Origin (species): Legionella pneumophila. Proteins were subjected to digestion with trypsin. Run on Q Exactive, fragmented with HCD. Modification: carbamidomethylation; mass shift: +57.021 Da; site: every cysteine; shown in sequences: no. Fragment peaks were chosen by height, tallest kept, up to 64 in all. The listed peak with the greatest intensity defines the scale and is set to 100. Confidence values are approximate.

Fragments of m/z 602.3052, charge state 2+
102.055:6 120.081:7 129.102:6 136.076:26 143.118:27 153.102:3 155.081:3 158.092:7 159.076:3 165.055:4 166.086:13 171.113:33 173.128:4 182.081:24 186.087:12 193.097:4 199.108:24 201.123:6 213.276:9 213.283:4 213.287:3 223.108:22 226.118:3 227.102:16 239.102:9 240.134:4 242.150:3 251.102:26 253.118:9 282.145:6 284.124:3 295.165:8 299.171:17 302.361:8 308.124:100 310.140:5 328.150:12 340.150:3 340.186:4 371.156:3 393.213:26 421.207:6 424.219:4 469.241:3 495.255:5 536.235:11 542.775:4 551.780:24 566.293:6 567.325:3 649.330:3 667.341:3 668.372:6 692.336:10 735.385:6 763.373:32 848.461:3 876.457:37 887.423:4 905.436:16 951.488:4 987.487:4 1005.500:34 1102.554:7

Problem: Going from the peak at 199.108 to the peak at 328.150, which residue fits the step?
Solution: The distance between the peaks is 129.042, which fits the residue mass of glutamate (E), 129.043.

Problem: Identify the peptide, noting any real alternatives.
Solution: TPELARPGESF
Est. probability: 0.99

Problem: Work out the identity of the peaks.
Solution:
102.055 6 imm E
120.081 7 imm F
129.102 6 none
136.076 26 none
143.118 27 none
153.102 3 none
155.081 3 none
158.092 7 none
159.076 3 none
165.055 4 none
166.086 13 y1
171.113 33 a2
173.128 4 none
182.081 24 none
186.087 12 none
193.097 4 none
199.108 24 b2
201.123 6 none
213.276 9 none
213.283 4 none
213.287 3 none
223.108 22 none
226.118 3 none
227.102 16 none
239.102 9 none
240.134 4 none
242.150 3 none
251.102 26 none
253.118 9 y2
282.145 6 none
284.124 3 internal PGE
295.165 8 none
299.171 17 none
302.361 8 none
308.124 100 none
310.140 5 b3-H2O
328.150 12 b3
340.150 3 none
340.186 4 internal PEL
371.156 3 internal PGES
393.213 26 none
421.207 6 none
424.219 4 none
469.241 3 none
495.255 5 none
536.235 11 y5
542.775 4 y10-H2O^2
551.780 24 y10^2
566.293 6 none
567.325 3 internal PELAR
649.330 3 none
667.341 3 none
668.372 6 b6
692.336 10 y6
735.385 6 none
763.373 32 y7
848.461 3 none
876.457 37 y8
887.423 4 none
905.436 16 none
951.488 4 b9
987.487 4 y9-H2O
1005.500 34 y9
1102.554 7 y10

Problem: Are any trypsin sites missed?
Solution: No.

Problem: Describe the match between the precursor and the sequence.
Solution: Calculated m/z: 602.3039; error: +2.2 ppm.

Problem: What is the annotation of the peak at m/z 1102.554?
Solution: Ion: y10. m/z: 1102.554. Corresponds to the last 10 residues (PELARPGESF), charge 1+.

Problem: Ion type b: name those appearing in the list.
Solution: b2, b3, b6 and b9.